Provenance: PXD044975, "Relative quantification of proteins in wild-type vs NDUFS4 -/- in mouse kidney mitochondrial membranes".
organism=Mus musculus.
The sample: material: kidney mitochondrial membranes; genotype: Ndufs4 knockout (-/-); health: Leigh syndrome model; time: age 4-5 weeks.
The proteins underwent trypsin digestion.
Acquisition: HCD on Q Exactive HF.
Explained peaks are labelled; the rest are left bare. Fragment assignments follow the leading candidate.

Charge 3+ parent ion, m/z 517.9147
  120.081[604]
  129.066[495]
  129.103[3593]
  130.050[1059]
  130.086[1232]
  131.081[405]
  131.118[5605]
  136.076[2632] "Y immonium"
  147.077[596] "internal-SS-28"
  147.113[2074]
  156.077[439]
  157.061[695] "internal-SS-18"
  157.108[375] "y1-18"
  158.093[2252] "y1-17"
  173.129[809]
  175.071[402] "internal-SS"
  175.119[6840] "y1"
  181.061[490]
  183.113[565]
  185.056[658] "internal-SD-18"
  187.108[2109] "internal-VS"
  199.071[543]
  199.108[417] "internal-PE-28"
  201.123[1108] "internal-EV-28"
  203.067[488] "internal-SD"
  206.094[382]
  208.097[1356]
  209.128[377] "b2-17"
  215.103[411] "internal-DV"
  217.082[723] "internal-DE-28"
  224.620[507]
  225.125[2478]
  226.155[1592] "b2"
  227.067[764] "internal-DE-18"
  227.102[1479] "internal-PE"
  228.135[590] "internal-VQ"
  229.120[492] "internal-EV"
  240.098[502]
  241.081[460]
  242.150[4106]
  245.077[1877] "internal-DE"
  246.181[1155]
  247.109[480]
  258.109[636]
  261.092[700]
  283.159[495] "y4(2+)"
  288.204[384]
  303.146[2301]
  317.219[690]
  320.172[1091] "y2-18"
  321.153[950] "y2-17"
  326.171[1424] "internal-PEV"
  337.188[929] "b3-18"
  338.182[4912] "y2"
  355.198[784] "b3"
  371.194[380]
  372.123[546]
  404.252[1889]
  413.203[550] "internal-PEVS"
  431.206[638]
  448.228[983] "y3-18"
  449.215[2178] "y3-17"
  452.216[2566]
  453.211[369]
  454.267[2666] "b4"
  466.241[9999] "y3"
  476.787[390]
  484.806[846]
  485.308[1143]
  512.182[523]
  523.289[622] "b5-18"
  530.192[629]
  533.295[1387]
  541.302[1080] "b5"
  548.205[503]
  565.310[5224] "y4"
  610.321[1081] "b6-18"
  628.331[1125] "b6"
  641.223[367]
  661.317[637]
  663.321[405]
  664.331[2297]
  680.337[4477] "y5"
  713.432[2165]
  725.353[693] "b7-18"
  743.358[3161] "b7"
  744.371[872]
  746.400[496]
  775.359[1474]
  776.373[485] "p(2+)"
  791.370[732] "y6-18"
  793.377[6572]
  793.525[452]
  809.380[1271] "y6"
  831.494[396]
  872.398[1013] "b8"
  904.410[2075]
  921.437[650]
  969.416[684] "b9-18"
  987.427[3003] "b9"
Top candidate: KPEVSSDEDVQYR (prob. 0.99)
Modified residues: none
Theoretical neutral mass: 1550.7213 Da
Protein: Trifunctional enzyme subunit alpha, mitochondrial (Hadha, Q8BMS1)
Location: 664-676
Protein's organism: Mus musculus
Stretches of unproven order: K1-P2